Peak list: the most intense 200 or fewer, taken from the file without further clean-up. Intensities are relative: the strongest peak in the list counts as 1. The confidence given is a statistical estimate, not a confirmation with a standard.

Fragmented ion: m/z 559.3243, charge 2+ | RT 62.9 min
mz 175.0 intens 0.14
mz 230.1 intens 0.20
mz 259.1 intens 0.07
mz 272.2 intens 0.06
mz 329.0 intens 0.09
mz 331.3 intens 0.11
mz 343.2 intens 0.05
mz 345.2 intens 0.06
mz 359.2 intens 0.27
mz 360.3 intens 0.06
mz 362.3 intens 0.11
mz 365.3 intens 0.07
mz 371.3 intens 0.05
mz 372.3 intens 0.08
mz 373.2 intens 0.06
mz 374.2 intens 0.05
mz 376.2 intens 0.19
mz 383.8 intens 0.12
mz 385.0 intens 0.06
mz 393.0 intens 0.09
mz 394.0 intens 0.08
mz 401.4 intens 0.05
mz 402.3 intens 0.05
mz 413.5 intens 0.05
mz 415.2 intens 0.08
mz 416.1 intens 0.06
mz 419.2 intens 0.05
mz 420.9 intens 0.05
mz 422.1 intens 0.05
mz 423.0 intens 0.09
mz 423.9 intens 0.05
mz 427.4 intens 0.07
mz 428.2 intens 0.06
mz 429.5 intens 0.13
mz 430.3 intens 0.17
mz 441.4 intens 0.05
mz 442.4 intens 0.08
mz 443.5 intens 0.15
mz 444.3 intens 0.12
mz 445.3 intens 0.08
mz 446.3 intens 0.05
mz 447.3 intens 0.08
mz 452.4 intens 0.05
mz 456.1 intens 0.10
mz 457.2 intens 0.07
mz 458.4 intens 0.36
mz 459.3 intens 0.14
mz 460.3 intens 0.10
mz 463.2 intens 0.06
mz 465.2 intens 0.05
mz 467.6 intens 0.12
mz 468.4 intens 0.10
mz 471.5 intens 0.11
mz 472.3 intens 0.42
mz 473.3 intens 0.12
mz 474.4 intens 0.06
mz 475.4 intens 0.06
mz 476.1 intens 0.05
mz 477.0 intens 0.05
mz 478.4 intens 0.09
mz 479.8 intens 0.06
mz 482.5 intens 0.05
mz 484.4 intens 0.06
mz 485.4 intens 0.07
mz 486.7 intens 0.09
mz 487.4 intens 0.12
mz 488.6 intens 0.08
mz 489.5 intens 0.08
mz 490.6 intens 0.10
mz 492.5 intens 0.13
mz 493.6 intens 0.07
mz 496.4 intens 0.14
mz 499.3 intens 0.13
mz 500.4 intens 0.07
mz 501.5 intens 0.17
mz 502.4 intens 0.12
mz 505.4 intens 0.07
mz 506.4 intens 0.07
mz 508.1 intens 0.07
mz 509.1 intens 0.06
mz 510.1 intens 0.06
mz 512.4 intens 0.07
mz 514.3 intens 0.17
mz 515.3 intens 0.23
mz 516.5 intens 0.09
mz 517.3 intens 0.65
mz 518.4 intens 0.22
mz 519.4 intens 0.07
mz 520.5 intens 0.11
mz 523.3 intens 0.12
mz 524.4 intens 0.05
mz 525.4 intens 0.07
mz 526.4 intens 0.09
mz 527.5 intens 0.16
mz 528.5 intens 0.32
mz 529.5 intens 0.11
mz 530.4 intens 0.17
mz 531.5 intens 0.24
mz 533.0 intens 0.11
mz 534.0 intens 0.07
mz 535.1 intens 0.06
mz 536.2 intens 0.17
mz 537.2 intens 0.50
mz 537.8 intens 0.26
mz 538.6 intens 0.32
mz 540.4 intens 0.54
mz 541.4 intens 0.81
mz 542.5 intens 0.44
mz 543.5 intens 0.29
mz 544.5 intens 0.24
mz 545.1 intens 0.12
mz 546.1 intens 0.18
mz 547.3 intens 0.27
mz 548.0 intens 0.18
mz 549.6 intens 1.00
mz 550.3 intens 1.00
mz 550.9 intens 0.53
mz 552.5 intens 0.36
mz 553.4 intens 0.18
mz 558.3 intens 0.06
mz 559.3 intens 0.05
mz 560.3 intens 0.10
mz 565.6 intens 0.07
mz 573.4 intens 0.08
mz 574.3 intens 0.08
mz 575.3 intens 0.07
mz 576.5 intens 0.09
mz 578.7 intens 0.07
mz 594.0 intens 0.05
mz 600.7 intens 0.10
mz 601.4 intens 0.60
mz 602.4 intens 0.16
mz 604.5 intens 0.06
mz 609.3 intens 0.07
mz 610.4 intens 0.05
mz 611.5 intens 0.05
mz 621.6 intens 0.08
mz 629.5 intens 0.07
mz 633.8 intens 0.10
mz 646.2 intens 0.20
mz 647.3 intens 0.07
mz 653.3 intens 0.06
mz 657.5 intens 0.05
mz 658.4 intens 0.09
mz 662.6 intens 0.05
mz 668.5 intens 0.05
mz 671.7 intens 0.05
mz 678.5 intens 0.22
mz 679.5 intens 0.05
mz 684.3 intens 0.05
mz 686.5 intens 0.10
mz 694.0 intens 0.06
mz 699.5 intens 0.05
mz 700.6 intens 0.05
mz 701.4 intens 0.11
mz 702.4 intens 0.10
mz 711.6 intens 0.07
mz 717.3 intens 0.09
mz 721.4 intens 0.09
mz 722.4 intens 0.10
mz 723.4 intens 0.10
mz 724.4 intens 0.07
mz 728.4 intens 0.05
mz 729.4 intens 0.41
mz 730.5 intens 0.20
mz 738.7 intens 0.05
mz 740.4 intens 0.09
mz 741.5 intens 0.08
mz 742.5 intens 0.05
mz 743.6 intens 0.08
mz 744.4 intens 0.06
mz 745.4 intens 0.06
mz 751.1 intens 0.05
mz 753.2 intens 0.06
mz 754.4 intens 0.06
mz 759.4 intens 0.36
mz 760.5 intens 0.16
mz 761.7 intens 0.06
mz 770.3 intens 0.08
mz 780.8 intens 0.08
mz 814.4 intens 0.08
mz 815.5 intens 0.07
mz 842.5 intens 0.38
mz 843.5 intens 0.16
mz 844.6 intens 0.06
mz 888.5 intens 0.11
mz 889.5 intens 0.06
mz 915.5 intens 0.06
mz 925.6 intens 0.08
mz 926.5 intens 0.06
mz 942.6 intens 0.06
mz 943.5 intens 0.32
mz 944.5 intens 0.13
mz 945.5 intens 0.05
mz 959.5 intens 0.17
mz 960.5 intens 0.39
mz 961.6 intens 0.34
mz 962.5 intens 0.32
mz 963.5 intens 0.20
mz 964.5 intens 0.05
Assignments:
mz,ion
331.3,a1
359.2,b1
360.3,b1 isotope
460.3,y4
472.3,b2
473.3,b2 isotope
499.3,y5-H2O
517.3,y5
518.4,y5 isotope
550.3,precursor-H2O++
573.4,a3
601.4,b3
602.4,b3 isotope
658.4,b4
729.4,b5
730.5,b5 isotope
759.4,y7
760.5,y7 isotope
842.5,b6
843.5,b6 isotope
943.5,b7
944.5,b7 isotope
Suggested sequence: [TMT6plex]-ELEGALTR (confident)
Mods: a TMT 6/10/11-plex tag on the N-terminus
Elemental formula: C45[13C]4H85N12[15N]O16
Monoisotopic mass: 1116.6342 Da
Intensity explained: 22%
Bonds covered: 7 of 7
Observed mass: 1116.634 Da
Residues whose order the peaks leave open: none

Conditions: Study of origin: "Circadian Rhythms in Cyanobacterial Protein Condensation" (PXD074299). Sample organism: Synechococcus elongatus PCC 7942 = FACHB-805. Sample details: strain: PCC 7942; time: dawn; extract: soluble supernatant fraction. Proteolysis was carried out with trypsin. Instrument = Orbitrap Fusion Lumos; fragmentation = CID. The fragment scans are low resolution (about ±0.5 m/z).